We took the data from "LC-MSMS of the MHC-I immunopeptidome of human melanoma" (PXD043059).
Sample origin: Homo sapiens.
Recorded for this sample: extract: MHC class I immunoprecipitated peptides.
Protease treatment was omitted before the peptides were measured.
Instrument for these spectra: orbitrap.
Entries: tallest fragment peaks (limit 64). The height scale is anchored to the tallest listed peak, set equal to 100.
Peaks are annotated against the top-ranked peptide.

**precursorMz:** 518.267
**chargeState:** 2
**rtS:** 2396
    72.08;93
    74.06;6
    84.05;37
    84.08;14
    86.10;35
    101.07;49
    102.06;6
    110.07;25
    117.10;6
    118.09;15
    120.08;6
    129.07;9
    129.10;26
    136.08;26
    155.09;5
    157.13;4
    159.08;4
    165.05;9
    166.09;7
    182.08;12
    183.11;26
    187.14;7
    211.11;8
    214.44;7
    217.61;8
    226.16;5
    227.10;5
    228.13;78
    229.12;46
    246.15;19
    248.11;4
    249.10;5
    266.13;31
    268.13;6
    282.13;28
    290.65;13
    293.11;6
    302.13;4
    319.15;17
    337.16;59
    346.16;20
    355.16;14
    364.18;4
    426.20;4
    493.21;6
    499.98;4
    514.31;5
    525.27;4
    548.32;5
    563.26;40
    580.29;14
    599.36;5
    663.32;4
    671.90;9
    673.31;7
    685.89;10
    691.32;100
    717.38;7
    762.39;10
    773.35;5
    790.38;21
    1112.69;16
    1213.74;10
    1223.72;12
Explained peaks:
y1: 118.09
y2: 246.15
b2: 266.13
b3: 337.16
b4^2: 217.61
b5: 563.26
b5^2: 282.13
b6: 691.32
b6^2: 346.16
b7: 790.38
y2-H2O: 228.13
y2-NH3: 229.12
b2-H2O: 248.11
b2-NH3: 249.10
b3-H2O: 319.15
b6-H2O: 673.31
b7-NH3: 773.35
a7: 762.39
internal PE: 227.10
internal PEQ: 355.16
Imm-V: 72.08
Imm-E-H2O: 84.05
Imm-Q: 101.07
Imm-E: 102.06
Imm-H: 110.07
Peptide: HQAPEQVQV
P(correct): 0.99
PTMs: none
Elemental formula: C44H70N14O15
Explained intensity: 67%
Cleavages seen: 7 of 8
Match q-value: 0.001
From protein: Cholinephosphotransferase 1 (CHPT1, Q8WUD6)
Taxon: Homo sapiens